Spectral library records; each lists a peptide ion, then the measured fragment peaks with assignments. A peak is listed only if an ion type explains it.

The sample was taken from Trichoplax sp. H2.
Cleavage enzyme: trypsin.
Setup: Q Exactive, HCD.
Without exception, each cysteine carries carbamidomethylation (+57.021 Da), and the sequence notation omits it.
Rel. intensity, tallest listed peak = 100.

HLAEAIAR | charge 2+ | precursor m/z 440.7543
84.045[5] [imm(E-H2O)],86.097[32] [imm(L/I)],102.055[1] [imm(E)],110.071[100] [imm(H)],158.092[2] [y1-NH3],175.119[14] [y1],
223.155[53] [a2],229.130[2] [y2-NH3],251.150[38] [b2],304.176[6] [b3-H2O],430.279[7] [y4],431.751[2] [parent-H2O++],
559.319[5] [y5],630.356[32] [y6],743.441[6] [y7]
Confidence: near certain

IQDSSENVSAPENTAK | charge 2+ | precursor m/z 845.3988
129.102[11] [y1-H2O],147.113[5] [y1],217.081[3] [int SE],218.150[5] [y2],225.123[15] [b2-NH3],242.149[48] [b2],
244.092[28] [int QD],319.196[6] [y3],331.125[4] [int QDS],341.145[3] [int PEN],357.176[18] [b3],385.173[3] [int SAPE],
433.239[13] [y4],444.207[4] [b4],513.228[4] [b5-H2O],659.335[100] [y6],730.374[23] [y7],757.296[3] [b7-NH3],
774.321[3] [b7],817.402[69] [y8],873.389[4] [b8],916.467[16] [y9],1030.513[16] [y10],1246.599[3] [y12],
1333.619[12] [y13],1448.640[22] [y14]
Confidence: near certain

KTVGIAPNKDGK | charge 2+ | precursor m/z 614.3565
86.097[6] [imm(L/I)],101.108[12] [a1],129.102[100] [y1-H2O],130.086[6] [y1-NH3],147.113[11] [y1],186.124[3] [y2-H2O],
204.135[35] [y2],212.138[6] [b2-H2O],230.149[9] [b2],258.143[3] [int TVG],301.217[3] [a3],319.158[6] [y3],
329.216[3] [b3],340.197[6] [int PNK],455.224[3] [int PNKD],499.323[12] [b5],499.781[4] [y10++],550.310[4] [y11++],
570.355[6] [b6],605.348[11] [parent-H2O++],640.339[4] [y6-H2O],658.353[32] [y6],711.376[4] [y7-H2O],729.387[18] [y7],
842.466[5] [y8],899.490[23] [y9],998.545[17] [y10],1099.593[6] [y11]
Confidence: near certain

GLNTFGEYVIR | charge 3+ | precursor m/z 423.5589
102.055[33] [imm(E)],120.081[100] [imm(F)],136.076[87] [imm(Y)],143.118[71] [a2],153.102[8] [b2-H2O],171.114[9] [b2],
175.119[57] [y1],288.202[45] [y2],387.271[31] [y3],550.329[28] [y4],736.393[26] [y6]
Confidence: near certain

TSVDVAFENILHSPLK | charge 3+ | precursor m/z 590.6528
129.102[55] [y1-H2O],130.086[21] [y1-NH3],143.117[13] [int VA-CO],147.112[40] [y1],157.096[3] [int SP-CO],159.112[26] [int SV-CO],
161.091[100] [a2],169.096[12] [int SV-H2O],171.075[19] [b2-H2O],171.111[11] [int VA],183.148[13] [int PL-CO],185.091[3] [int SP],
187.107[67] [int SV],189.086[72] [b2],191.117[22] [int AF-CO],199.180[8] [int IL-CO],200.138[8] [int NI-CO],211.143[8] [int PL],
215.101[61] [int VD],219.111[13] [int AF],225.096[8] [int HS],227.175[3] [int IL],228.133[7] [int NI],244.091[7] [int EN],
249.122[4] [int FE-CO],251.149[8] [int LH],260.195[8] [y2],270.144[25] [b3-H2O],277.116[11] [int FE],286.137[33] [int DVA],
298.174[3] [int SPL],302.131[17] [int SVD],314.170[17] [int VDV],338.179[4] [int LHS],357.248[35] [y3],385.165[4] [b4-H2O],
385.208[4] [int VDVA],391.158[9] [int FEN],403.179[15] [b4],433.206[9] [int DVAF],435.230[4] [int LHSP],444.279[47] [y4],
461.274[7] [y8++],525.798[4] [y9++],563.326[4] [y5-H2O],581.337[30] [y5],599.331[20] [y10++],634.849[38] [y11++],
684.387[25] [y12++],694.423[32] [y6],741.897[23] [y13++],742.399[24] [y13++ iso1],791.433[17] [y14++],807.510[8] [y7],
921.546[24] [y8],1050.591[25] [y9],1197.649[22] [y10],1268.694[17] [y11]
Confidence: near certain

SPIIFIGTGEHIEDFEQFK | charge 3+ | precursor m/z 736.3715
157.096[51] [a2],185.091[50] [b2],216.096[13] [int GTG],280.163[18] [b3-H2O],294.180[34] [y2],298.174[100] [b3],
324.225[13] [int PII],374.244[12] [int IIF],383.263[17] [a4],405.212[8] [y3-NH3],411.259[21] [b4],422.237[10] [y3],
558.325[15] [b5],596.781[13] [y9++],698.347[21] [y5],740.332[12] [y12++],759.848[11] [y13-H2O++],768.845[37] [y13++],
813.373[9] [y6],825.387[24] [y14++],898.921[43] [y15++],942.412[21] [y7],955.461[30] [y16++],1012.009[8] [y17++],
1055.498[21] [y8],1192.554[16] [y9],1536.682[11] [y13]
Confidence: near certain